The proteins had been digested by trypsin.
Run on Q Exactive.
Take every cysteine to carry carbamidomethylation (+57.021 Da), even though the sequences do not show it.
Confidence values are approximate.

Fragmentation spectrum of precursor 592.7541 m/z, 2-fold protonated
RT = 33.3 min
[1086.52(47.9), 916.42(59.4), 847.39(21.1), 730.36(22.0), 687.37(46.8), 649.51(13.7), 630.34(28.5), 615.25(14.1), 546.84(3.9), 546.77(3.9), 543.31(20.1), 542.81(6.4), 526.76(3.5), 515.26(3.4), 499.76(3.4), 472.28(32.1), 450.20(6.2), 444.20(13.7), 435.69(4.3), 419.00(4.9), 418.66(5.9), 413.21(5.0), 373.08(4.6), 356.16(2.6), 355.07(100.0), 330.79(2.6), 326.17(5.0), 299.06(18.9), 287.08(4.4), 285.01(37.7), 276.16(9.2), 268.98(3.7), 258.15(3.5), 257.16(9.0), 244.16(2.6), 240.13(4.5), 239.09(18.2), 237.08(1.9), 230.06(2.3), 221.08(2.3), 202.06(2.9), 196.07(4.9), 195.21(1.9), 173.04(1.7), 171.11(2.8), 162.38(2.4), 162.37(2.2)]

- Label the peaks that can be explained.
  276.16 [y2 +EK]; 472.28 [y4 +PV]; 543.31 [y5 +A]; 630.34 [y6 +S]; 687.37 [y7 +G]; 847.39 [y8 +C]; 171.11 [b2 +GL]; 258.15 [y2-H2O]; 916.42 [y9-H3PO4]; 515.26 [y10-H3PO4^2+]; 240.13 [b3-H3PO4]; 615.25 [b7-H3PO4]; 326.17 [internal PVE]

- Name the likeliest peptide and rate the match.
  GLS(ph)CGSAPVEK
Probability: 0.99

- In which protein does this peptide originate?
  IQ motif and SEC7 domain-containing protein 1-like isoform X1 (LOC113070736, A0A6P6MUA1, Carassius auratus), residues 117 to 127.